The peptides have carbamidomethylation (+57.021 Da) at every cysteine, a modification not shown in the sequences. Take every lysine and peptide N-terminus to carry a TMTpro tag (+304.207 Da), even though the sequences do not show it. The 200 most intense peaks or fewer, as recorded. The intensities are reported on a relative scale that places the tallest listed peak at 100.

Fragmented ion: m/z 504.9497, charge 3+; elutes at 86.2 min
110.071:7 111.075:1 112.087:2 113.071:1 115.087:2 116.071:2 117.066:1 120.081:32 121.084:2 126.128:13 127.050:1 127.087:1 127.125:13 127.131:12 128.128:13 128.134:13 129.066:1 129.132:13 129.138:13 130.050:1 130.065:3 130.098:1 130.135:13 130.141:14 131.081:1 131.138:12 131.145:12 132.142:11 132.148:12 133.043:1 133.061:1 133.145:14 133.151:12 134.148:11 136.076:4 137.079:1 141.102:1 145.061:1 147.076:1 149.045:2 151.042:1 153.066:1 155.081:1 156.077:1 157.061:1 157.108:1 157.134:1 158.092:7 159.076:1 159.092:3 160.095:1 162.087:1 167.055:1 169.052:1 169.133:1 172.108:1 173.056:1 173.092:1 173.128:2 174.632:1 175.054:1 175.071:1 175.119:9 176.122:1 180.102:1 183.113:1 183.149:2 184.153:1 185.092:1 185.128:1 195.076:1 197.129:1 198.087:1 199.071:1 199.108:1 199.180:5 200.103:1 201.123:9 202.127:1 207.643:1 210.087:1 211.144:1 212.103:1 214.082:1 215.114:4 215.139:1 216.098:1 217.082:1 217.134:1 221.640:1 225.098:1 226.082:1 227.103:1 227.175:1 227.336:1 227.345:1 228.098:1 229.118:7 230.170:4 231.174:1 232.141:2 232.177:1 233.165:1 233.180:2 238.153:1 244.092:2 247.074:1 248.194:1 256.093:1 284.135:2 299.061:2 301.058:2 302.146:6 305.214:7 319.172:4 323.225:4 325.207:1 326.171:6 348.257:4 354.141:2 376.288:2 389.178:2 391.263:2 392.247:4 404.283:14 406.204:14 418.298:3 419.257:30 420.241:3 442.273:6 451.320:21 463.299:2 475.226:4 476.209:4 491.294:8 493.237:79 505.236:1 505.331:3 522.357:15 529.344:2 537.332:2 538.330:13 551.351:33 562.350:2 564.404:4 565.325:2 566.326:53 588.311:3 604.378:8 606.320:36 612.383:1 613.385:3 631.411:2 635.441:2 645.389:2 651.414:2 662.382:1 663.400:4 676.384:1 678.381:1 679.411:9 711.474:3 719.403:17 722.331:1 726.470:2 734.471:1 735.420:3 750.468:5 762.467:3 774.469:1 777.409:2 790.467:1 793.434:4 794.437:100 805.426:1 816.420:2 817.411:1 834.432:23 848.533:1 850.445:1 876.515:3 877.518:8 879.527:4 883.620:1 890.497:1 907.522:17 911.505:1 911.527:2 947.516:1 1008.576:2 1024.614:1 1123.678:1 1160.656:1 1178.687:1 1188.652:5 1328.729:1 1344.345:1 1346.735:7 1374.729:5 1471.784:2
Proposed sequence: NFLDLISSSGR
Confidence in the match: 99%
Other contenders: none
PTMs: only the fixed ones; Monoisotopic mass: 1511.8268 Da; Matched intensity: 70%; Bond coverage: 10 of 10; Source protein: Ras GTPase-activating protein 3 (Rasa3, Q9QYJ2); Location: 556-566; Taxon: Rattus norvegicus
Annotated peaks: y1 +R = 175.119, y2 +G = 232.141, y3 +S = 319.172, y4 +S = 406.204, y5 +S = 493.237, y6 +I = 606.320, y7 +L = 719.403, y8 +D = 834.432, y9 +L = 947.516, b1 +N = 419.257, b2 +F = 566.326, b3 +L = 679.411, b4 +D = 794.437, b5 +L = 907.522, y1-H2O = 157.108, y1-NH3 = 158.092, y2-NH3 = 215.114, y3-NH3 = 302.146, y4-NH3 = 389.178, y5-H2O = 475.226, y5-NH3 = 476.209, y6-H2O = 588.311, y8-H2O = 816.420, y8-NH3 = 817.411, b3-NH3 = 662.382, b4-NH3 = 777.409, b5-NH3 = 890.497, a1 = 391.263, a2 = 538.330, a3 = 651.414, a5 = 879.527, int. SG-CO = 117.066, int. SG-H2O = 127.050, int. SG = 145.061, int. SS-CO = 147.076, int. SS-H2O = 157.061, int. IS-CO = 173.128, int. SS = 175.071, int. IS-H2O = 183.113, int. LI-CO = 199.180, int. IS = 201.123, int. LI = 227.175, int. LD = 229.118, R-NH3 immonium = 112.087, F immonium = 120.081, cleaved tag = 305.214, tag reporter = 126.128, tag reporter = 127.125, tag reporter = 127.131, tag reporter = 128.128, tag reporter = 128.134, tag reporter = 129.132, tag reporter = 129.138, tag reporter = 130.135, tag reporter = 130.141, tag reporter = 131.138, tag reporter = 131.145, tag reporter = 132.142, tag reporter = 132.148, tag reporter = 133.145, tag reporter = 133.151, tag reporter = 134.148, F immonium iso1 = 121.084, y1 iso1 = 176.122, int. IS iso1 = 202.127

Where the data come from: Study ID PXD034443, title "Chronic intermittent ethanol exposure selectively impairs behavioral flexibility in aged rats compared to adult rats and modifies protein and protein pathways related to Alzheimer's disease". Sample source (organism): Rattus norvegicus. Recorded for this sample: material: hippocampus; time: young adult (8 weeks old at start); tmt mix: ethanol gavage and water gavage rats; fraction: 17. Proteins were proteolysed with trypsin. The instrument in this experiment was Q Exactive HF.